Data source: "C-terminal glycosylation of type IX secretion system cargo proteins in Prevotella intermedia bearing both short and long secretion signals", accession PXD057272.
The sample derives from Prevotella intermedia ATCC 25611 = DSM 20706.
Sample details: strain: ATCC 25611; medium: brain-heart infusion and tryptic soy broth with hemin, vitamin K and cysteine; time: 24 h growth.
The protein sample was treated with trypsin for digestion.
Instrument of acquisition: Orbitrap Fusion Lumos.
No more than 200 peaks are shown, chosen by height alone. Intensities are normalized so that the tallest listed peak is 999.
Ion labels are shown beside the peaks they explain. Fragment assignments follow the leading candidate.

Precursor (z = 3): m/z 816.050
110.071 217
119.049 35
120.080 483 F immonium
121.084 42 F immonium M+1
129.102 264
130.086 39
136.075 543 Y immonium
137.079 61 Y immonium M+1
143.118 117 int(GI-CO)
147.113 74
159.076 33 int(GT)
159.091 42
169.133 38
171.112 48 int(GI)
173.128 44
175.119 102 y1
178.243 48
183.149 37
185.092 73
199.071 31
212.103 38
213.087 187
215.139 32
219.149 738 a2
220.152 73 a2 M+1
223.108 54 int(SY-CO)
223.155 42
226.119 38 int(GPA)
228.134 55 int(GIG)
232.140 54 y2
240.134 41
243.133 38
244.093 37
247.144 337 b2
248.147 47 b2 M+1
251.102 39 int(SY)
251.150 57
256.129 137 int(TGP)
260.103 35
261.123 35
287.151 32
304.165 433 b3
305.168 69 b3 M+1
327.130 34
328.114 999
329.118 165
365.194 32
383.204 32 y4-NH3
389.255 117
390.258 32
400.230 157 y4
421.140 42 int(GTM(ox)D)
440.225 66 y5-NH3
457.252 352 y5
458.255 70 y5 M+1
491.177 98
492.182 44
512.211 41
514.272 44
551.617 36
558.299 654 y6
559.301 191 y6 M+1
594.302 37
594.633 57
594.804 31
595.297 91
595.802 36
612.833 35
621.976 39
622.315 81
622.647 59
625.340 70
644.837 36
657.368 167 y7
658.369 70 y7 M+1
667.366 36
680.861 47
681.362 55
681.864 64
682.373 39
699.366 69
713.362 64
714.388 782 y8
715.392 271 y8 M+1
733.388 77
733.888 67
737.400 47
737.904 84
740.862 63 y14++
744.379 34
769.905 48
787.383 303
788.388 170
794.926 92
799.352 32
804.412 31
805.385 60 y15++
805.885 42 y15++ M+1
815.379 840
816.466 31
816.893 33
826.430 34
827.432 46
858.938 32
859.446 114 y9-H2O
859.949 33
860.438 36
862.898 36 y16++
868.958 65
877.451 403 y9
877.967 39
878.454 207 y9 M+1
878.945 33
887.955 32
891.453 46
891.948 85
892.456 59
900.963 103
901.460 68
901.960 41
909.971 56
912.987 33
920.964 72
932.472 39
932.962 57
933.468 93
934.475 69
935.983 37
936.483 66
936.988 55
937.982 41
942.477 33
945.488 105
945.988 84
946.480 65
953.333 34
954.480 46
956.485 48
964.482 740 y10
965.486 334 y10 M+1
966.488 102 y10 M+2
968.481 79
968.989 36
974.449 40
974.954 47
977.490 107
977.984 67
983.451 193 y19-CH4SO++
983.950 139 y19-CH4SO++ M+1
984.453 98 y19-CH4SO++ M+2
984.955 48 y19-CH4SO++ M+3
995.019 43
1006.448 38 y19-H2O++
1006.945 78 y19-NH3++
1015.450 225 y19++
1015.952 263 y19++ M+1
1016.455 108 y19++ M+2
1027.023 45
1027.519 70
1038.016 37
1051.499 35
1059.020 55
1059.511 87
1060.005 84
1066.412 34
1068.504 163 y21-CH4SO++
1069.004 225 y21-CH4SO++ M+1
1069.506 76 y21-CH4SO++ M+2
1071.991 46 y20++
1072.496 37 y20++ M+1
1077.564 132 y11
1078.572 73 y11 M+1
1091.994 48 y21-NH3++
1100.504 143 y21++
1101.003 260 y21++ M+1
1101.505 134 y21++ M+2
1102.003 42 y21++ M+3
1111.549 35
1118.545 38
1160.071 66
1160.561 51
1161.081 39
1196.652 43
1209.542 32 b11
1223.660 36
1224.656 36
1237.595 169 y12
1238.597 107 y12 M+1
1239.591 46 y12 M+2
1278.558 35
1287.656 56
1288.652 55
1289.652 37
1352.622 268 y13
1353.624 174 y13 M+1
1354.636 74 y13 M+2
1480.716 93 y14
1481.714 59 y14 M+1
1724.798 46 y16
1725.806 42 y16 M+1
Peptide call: FVGIGTM(ox)DEKDC(cam)ISYGVTGPAGR
Posterior probability: 0.99
Modifications: oxidation on M7 and carbamidomethylation on C12
Theoretical neutral mass: 2445.1304 Da
Matched intensity: 57%
Cleavages seen: 18 of 22
Stretches of unproven order: F1-V2, G5-M7, P20-A21